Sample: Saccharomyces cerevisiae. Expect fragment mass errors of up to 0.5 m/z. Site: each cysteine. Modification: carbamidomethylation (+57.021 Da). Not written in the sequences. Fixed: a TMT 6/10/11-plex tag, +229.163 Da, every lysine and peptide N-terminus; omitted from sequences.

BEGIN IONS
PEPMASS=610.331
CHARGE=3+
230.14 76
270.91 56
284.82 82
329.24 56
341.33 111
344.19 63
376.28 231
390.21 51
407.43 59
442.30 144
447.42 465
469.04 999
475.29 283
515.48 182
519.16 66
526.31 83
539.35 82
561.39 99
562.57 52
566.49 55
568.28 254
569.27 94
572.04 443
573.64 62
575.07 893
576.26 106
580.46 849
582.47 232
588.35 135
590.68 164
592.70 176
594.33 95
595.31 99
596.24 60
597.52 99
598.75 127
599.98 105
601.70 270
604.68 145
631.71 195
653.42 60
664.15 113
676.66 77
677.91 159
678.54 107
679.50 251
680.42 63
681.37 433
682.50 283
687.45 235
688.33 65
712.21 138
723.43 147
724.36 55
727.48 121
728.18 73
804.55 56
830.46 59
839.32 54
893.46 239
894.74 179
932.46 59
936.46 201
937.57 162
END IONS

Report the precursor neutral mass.
1827.971 Da = 3 × (m/z − 1.00728).

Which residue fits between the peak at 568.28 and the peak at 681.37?
Measured gap 113.09 versus residue mass 113.08: a match to leucine or isoleucine (L/I).

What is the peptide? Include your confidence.
NSHLPDPCGFVK
Confidence in the match: near certain

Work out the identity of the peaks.
- 284.82: b3(2+)
- 341.33: b4(2+)
- 344.19: b1
- 376.28: y1
- 447.42: b6(2+)
- 469.04: y6(2+)
- 475.29: y2
- 526.31: y7(2+)
- 568.28: b3
- 569.27: b3 M+1
- 575.07: y8(2+)
- 595.31: b9-H2O(2+)
- 653.42: a4
- 677.91: b10(2+)
- 679.50: y4
- 680.42: y4 M+1
- 681.37: b4
- 727.48: b11(2+)
- 839.32: y5
- 893.46: b6
- 936.46: y6

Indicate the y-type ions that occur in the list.
y1, y2, y4, y5, y6, y7 and y8.